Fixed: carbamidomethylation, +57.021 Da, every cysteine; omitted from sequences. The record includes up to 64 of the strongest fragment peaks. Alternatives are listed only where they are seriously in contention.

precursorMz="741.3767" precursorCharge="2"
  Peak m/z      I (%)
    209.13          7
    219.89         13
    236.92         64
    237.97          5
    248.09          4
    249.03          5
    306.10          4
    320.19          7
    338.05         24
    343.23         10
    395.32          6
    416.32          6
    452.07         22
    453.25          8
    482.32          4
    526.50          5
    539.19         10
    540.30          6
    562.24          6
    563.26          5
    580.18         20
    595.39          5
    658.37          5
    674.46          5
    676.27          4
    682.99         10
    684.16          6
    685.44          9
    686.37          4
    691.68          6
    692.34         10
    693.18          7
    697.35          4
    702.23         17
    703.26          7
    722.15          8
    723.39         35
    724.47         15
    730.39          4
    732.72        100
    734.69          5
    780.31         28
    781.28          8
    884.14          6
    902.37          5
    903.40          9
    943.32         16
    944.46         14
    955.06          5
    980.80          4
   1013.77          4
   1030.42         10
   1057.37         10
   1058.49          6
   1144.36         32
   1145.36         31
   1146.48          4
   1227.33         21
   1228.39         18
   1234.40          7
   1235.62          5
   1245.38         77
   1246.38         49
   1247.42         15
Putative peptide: VHTSNYSIQGFTK - secure
Modifications: none
Elemental formula: C66H100N18O21
Explained intensity: 61%
Cleavages seen: 9 of 12
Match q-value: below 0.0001
Protein's organism: Escherichia coli
Order not fixed by the main ion series: S7-I8, G10-F11, T12-K13
Annotated peaks: a2 = 209.13, b2 = 236.92, y2 = 248.09, b3 = 338.05, y4 = 452.07, y4 isotope = 453.25, b5 = 539.19, y5-H2O = 562.24, y5 = 580.18, y6-NH3 = 676.27, y12 2+ = 691.68, b6 = 702.23, b6 isotope = 703.26, precursor-H2O 2+ = 732.72, y7 = 780.31, y7 isotope = 781.28, b8 = 902.37, y8 = 943.32, b9 = 1030.42, y9 = 1057.37, y9 isotope = 1058.49, y10 = 1144.36, b11 = 1234.40, y11 = 1245.38, y11 isotope = 1246.38

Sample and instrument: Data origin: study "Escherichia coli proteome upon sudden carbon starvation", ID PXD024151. The sample analysed here came from Escherichia coli. The study compares the proteome of Escherichia coli in exponential growth in LB with cells that were suddenly shifted to carbon-free M9 salts for 4 hours. Each condition has two biological replicates, analysed label-free. Peptides were produced with trypsin as the protease. Which instrument and fragmentation? LTQ Orbitrap Elite and CID. Expect fragment mass errors of up to 0.5 m/z.